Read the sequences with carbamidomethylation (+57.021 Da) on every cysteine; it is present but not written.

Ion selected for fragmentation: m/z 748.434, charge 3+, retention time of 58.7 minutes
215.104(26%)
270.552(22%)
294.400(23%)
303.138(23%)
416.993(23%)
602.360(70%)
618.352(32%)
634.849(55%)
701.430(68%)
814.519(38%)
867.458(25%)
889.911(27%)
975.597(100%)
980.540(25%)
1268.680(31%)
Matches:
1. KIHQIELIPNDQLVAVISGR (60%)
Precursor neutral mass: 2242.280 Da
Matched peaks:
215.104(26%) <none>
270.552(22%) <none>
294.400(23%) <none>
303.138(23%) <none>
416.993(23%) <none>
602.360(70%) <y6>
618.352(32%) <none>
634.849(55%) <y12++>
701.430(68%) <y7>
814.519(38%) <y8>
867.458(25%) <none>
889.911(27%) <none>
975.597(100%) <b8>
980.540(25%) <none>
1268.680(31%) <y12>

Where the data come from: Sample: Homo sapiens. The sample: material: cell lysate affinity pull-down. Cleaved with trypsin. Spectra from Q Exactive Plus, fragmentation method HCD.